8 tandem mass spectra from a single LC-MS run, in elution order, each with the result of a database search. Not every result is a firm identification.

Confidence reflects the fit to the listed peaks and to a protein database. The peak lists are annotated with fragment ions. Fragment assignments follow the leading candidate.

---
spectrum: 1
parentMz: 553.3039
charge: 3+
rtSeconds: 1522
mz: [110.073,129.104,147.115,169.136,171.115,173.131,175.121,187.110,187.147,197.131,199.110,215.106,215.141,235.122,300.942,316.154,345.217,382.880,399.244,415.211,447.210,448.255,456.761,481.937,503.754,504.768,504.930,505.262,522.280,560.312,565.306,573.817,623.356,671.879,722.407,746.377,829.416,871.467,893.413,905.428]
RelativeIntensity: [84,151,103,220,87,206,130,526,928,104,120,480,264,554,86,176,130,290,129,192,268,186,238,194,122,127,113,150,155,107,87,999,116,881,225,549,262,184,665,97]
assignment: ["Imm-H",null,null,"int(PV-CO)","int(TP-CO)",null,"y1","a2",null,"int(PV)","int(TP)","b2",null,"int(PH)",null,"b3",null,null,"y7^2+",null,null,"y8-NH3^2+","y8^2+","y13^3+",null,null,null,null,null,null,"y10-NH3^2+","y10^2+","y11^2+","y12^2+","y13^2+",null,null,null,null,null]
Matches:
- DVTPVPHN[Deamidated]GSRPPKR [98%]
Modified residues: deamidation on N8 | Species: Leuconostoc gelidum | Order not shown by the fragments: D1-V2, P6-H7, G9-K14

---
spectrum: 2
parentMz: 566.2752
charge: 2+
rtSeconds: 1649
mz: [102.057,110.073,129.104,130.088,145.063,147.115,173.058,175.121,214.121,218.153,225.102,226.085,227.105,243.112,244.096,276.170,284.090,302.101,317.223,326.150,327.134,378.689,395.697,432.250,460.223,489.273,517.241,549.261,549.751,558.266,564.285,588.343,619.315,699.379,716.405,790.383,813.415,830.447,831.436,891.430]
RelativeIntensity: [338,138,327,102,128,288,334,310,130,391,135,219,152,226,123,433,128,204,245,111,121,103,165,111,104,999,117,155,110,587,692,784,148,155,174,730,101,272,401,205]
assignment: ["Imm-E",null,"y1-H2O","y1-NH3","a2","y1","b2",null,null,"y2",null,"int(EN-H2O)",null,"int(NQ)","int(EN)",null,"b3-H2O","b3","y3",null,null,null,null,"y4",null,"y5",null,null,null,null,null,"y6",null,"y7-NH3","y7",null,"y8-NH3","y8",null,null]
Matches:
- N[Deamidated]GENQVGDVAK [98%]
Modified residues: deamidation on N1 | Order not shown by the fragments: N1-G2

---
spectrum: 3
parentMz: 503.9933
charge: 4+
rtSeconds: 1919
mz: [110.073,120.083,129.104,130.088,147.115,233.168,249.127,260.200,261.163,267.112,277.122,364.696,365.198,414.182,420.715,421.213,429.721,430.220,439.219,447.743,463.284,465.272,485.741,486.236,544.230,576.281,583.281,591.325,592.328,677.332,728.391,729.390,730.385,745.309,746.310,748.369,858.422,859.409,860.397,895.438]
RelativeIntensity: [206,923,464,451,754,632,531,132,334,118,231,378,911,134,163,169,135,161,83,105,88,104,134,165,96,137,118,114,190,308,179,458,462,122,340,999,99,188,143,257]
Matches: no peptide assigned

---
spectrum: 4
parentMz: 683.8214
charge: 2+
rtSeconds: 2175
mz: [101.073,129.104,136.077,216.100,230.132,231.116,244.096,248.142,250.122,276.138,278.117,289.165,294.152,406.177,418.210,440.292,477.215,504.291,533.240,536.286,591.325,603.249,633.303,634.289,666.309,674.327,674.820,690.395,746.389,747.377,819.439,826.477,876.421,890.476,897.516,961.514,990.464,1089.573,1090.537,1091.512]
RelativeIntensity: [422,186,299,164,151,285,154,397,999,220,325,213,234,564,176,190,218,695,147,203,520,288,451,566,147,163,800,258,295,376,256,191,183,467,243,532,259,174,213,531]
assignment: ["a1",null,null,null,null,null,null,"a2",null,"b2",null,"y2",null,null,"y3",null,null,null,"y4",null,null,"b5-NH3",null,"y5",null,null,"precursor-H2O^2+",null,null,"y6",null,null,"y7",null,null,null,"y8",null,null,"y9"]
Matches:
- QFTNEITN[Deamidated]ENR [98%]
Modified residues: deamidation on N8 | Order not shown by the fragments: Q1-F2, N10-R11

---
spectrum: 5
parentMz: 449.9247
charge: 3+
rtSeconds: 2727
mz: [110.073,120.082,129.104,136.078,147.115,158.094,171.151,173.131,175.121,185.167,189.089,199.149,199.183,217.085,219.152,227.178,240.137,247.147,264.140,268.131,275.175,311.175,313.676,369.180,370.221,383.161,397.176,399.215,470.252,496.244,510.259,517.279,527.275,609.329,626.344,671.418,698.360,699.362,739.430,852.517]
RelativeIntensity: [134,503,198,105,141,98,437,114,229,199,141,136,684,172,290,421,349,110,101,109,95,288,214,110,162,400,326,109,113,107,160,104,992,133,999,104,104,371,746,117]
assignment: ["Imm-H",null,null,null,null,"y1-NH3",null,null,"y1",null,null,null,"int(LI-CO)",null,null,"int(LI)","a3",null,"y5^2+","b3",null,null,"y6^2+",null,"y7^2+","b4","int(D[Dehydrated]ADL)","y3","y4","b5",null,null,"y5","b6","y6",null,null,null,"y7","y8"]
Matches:
- VD[Dehydrated]ADLIIVGAHSR [65%]
- VDAD[Dehydrated]LIIVGAHSR [25%]
- none of these [10%]

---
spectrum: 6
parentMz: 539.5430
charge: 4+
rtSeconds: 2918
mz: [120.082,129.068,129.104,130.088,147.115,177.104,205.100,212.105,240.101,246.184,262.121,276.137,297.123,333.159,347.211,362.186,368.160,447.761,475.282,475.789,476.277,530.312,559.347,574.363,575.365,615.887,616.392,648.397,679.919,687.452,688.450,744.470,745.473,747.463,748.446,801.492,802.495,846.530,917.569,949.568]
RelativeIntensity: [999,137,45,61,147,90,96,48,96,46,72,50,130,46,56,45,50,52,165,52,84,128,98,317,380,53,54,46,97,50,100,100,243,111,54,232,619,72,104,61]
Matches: none found

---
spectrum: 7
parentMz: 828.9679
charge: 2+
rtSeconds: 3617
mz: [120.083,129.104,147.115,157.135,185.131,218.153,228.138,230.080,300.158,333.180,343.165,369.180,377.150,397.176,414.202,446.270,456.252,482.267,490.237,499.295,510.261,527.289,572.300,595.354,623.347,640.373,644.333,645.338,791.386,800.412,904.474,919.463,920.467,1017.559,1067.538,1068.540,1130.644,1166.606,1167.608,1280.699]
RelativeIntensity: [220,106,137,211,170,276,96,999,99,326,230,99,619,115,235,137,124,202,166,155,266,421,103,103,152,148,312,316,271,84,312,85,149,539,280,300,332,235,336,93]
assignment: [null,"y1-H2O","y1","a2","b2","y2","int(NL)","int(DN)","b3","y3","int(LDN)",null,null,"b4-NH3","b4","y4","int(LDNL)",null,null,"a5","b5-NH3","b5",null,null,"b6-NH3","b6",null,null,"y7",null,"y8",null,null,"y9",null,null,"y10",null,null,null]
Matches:
- ALDNLIILSEEIN[Deamidated]AK [99%]
Modified residues: deamidation on N13 | Order not shown by the fragments: A1-L2, S9-E11

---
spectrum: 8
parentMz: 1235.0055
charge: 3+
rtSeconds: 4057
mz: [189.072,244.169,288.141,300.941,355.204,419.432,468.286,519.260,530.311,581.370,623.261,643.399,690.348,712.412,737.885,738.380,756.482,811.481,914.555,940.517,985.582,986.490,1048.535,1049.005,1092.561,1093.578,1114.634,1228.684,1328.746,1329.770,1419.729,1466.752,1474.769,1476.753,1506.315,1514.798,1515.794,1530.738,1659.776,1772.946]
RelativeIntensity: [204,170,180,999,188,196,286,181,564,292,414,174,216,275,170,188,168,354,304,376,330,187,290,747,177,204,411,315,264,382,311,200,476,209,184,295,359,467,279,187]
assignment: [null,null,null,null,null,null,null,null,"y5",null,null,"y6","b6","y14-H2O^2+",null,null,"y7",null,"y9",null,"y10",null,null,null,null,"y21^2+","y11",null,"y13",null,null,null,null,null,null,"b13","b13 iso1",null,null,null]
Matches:
- LLEGNYPETDRLIPTESTTQLTIEASALLGAINR with an M+3 precursor [65%]
- LLEGNYPETDRLIPTESTTQ[Deamidated]LTIEASALLGAINR with an M+2 precursor [25%]

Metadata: Experimental condition: material: bacterial cells; medium: meat simulation medium; time: exponential growth phase. Proteins were proteolysed with trypsin. Data were collected with HCD fragmentation on Q Exactive HF-X.